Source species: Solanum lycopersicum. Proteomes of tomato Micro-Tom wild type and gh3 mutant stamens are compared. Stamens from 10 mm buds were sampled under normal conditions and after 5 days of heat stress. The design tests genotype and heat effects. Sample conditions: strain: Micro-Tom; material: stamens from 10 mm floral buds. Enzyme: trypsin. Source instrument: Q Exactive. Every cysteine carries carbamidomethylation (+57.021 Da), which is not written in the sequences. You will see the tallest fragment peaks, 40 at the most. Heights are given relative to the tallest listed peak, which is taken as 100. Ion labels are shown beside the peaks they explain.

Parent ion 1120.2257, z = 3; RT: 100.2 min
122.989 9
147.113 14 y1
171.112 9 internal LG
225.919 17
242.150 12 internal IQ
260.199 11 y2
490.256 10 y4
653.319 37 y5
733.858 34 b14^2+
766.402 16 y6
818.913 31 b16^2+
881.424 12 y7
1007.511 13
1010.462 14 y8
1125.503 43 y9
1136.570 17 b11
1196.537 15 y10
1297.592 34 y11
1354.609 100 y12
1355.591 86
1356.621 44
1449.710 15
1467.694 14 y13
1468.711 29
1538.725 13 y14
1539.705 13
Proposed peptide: STNVEVIQHGACLGLGLAALGTADEDIYDDIK (prob. 99%)
PTMs: only the fixed ones | Chemical formula: C144H232N38O52S | Error: +4.6 ppm | Matched intensity: 66% | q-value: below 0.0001 | Neutral mass: 3357.655 Da